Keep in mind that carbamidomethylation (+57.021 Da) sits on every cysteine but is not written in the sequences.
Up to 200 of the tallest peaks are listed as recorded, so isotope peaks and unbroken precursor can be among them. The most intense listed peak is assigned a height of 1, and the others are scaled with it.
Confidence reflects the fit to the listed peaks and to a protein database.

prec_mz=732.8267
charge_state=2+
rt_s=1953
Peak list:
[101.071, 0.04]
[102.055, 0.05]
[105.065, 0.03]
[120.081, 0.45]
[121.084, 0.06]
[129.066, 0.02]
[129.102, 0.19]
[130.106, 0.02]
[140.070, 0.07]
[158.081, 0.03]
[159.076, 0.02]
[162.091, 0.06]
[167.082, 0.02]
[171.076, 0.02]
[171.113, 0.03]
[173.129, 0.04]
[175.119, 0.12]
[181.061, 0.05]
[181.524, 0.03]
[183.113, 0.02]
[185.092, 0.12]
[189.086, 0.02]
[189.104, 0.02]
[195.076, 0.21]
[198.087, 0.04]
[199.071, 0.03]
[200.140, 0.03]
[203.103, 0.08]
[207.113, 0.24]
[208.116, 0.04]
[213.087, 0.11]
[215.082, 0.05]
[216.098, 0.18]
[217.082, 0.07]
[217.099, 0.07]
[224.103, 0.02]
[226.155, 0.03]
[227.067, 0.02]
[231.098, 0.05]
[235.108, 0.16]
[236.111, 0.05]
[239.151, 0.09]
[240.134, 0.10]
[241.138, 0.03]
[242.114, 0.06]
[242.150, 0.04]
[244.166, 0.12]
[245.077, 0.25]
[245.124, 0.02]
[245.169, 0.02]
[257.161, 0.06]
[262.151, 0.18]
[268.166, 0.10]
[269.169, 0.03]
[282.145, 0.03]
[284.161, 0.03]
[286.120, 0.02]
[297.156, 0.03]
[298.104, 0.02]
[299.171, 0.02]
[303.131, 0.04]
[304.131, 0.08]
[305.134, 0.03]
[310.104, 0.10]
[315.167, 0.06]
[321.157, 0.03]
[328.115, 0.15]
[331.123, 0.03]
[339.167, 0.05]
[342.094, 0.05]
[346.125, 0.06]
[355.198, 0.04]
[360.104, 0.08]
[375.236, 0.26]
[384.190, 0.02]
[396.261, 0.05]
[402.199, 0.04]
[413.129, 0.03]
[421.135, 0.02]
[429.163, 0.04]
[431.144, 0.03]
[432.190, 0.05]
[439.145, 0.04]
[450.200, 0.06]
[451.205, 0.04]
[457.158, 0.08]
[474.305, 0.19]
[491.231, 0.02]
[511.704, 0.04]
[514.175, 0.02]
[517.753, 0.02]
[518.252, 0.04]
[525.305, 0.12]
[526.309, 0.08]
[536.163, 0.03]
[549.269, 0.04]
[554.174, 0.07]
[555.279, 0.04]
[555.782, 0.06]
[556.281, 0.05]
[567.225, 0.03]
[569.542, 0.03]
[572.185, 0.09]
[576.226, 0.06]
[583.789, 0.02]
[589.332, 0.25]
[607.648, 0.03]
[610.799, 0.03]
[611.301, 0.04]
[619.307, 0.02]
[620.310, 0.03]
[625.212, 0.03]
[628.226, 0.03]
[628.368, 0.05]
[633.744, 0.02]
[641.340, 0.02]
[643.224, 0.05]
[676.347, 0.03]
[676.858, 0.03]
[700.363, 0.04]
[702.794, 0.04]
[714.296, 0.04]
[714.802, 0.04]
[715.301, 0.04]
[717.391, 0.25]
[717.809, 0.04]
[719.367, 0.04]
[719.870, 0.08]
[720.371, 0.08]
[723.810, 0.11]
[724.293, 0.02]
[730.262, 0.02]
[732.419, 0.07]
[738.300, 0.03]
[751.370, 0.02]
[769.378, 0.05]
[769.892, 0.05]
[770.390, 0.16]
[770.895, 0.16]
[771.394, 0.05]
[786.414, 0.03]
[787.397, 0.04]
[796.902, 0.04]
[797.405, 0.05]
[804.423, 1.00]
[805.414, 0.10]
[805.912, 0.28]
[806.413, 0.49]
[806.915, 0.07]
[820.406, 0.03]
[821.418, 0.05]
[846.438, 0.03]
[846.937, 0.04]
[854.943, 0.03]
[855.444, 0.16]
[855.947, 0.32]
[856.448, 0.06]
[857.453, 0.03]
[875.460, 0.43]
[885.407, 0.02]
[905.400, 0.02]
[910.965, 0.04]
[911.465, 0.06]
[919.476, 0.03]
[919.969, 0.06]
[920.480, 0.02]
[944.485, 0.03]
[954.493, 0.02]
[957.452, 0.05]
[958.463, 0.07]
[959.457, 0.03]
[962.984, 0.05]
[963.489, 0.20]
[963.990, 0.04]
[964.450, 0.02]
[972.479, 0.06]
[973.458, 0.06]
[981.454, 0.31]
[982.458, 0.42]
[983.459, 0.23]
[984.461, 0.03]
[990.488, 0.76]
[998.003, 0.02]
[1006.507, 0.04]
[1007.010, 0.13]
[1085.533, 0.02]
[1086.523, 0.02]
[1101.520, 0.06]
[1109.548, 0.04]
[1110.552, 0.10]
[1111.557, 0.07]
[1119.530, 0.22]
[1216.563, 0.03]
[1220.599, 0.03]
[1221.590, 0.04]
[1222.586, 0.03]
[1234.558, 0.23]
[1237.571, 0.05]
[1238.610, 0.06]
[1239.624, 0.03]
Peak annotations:
imm. Q	101.071
a1	102.055
y1	175.119
a2	203.103
b2-H2O	213.087
b2	231.098
y2-NH3	245.124
y2	262.151
b3-H2O	328.115
int(SQD)	331.123
int(DEN(deam)-H2O)	342.094
b3	346.125
int(DEN(deam))	360.104
y3	375.236
int(DEN(deam)A)	431.144
b4-H2O	457.158
y4	474.305
b5-H2O	572.185
y5	589.332
b6-H2O	643.224
y6-NH3	700.363
y6	717.391
y7-H2O	786.414
y7-NH3	787.397
y7	804.423
y8	875.460
y9-H2O	972.479
y9-NH3	973.458
y9	990.488
y10-H2O	1101.520
y10	1119.530
y11	1234.558
Interpretation: ETDEN(deam)ASQDVLSR [near certain, 99%]
Calculated mass: 1463.6376 Da
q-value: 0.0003

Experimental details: The material is from Lathyrus oleraceus. Conditions of this sample: material: chloroplast membrane fraction; extract: sucrose gradient membrane fraction, in-gel tryptic digest. The digestion used trypsin. Instrument used: Orbitrap Eclipse.